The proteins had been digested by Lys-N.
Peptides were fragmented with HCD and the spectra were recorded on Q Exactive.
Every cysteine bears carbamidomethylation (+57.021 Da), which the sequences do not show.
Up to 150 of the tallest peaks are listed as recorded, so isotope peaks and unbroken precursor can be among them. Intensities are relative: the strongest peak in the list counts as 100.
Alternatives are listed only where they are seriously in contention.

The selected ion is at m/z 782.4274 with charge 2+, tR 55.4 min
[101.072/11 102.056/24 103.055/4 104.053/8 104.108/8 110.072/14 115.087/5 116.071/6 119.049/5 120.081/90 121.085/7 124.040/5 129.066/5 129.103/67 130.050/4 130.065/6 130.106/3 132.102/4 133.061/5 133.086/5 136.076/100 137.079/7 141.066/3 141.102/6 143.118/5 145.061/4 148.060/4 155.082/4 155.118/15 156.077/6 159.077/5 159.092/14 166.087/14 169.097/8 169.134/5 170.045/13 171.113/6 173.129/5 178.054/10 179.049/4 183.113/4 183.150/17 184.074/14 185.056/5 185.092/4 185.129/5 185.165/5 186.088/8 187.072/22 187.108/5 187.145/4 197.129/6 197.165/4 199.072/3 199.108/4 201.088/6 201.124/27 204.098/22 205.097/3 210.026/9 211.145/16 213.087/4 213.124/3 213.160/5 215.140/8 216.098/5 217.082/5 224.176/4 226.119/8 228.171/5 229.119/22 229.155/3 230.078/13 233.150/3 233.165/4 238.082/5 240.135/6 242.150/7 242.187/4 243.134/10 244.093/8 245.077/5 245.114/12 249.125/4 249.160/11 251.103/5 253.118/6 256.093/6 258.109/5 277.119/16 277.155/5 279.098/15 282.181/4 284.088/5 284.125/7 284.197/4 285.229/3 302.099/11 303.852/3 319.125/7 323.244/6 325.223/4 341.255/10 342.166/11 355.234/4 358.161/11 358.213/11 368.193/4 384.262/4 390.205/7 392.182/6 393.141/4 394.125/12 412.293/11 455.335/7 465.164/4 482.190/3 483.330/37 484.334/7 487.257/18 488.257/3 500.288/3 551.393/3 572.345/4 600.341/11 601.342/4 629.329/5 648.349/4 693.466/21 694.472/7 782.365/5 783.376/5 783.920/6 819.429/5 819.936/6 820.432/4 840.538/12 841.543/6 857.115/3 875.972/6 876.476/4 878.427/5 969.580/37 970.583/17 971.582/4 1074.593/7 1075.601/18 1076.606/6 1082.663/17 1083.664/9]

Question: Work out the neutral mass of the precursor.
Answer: Applying (m/z − 1.00728) × 2 yields 1562.840 Da.

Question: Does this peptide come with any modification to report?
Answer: Nope.

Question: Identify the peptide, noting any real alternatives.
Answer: KLVAAPLFELYDNA
Chance of being right: 0.99

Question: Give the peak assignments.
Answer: 204.098 -> y2, 319.125 -> y3, 482.190 -> y4, 242.187 -> b2, 341.255 -> b3, 412.293 -> b4, 483.330 -> b5, 693.466 -> b7, 840.538 -> b8, 969.580 -> b9, 1082.663 -> b10, 186.088 -> y2-H2O, 187.072 -> y2-NH3, 302.099 -> y3-NH3, 465.164 -> y4-NH3, 224.176 -> b2-H2O, 323.244 -> b3-H2O, 455.335 -> a5, 240.135 -> internal AAP, 242.150 -> internal VAA, 282.181 -> internal APL, 284.197 -> internal LVA, 355.234 -> internal LVAA, 358.213 -> internal PLF, 390.205 -> internal LFE, 392.182 -> internal LYD, 393.141 -> internal YDN, 487.257 -> internal PLFE, 600.341 -> internal PLFEL, 102.056 -> immonium E, 120.081 -> immonium F, 136.076 -> immonium Y, 121.085 -> immonium F M+1, 137.079 -> immonium Y M+1, 484.334 -> b5 M+1, 488.257 -> internal PLFE M+1, 601.342 -> internal PLFEL M+1, 694.472 -> b7 M+1, 841.543 -> b8 M+1, 970.583 -> b9 M+1, 971.582 -> b9 M+2, 1083.664 -> b10 M+1

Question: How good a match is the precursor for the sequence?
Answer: The calculated m/z equals 782.4245; accordingly, the error equals +3.7 ppm.

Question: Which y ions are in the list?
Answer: y2, y3 and y4.

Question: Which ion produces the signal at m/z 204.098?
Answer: m/z 204.098 corresponds to y2, i.e. the last 2 residues (NA), charge 1+.